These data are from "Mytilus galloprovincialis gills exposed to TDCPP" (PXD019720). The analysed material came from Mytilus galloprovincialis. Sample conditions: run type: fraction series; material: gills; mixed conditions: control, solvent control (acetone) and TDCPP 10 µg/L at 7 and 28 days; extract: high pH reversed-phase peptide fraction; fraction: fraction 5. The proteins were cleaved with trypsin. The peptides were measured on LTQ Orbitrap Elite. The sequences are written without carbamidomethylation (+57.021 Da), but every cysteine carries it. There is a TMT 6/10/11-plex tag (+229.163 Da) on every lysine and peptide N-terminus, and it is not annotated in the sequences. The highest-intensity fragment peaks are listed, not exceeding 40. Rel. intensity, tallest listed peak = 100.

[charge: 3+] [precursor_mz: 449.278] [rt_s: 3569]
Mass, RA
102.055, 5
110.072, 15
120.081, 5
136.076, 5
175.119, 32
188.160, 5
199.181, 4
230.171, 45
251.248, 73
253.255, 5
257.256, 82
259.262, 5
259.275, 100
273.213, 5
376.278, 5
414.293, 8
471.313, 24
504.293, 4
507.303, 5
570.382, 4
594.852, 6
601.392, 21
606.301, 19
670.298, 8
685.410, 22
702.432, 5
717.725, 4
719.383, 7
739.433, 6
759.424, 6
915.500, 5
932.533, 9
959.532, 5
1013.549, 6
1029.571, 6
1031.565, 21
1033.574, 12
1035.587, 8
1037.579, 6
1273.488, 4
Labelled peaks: 175.119 (y1+) | 932.533 (y6+) | 414.293 (b2+) | 471.313 (b3+) | 570.382 (b4+) | 685.410 (b5+) | 759.424 (y4-NH3+) | 273.213 (a1+) | 102.055 (imm E) | 230.171 (cleaved tag)
First choice: ALGVDKER
Estimated probability: 0.95
PTMs: only the fixed ones | Chemical formula: C53[13C]8H106N14[15N]2O17 | Monoisotopic mass: 1344.8131 Da | Share of listed intensity explained: 26% | Cleavages seen: 5 of 7 | Protein match: Mitochondrial proton/calcium exchanger protein (MGAL_10B055056, A0A8B6GYG8) | Protein positions: 397-404 | Taxon: Mytilus galloprovincialis | Order not fixed by the main ion series: A1-L2, K6-E7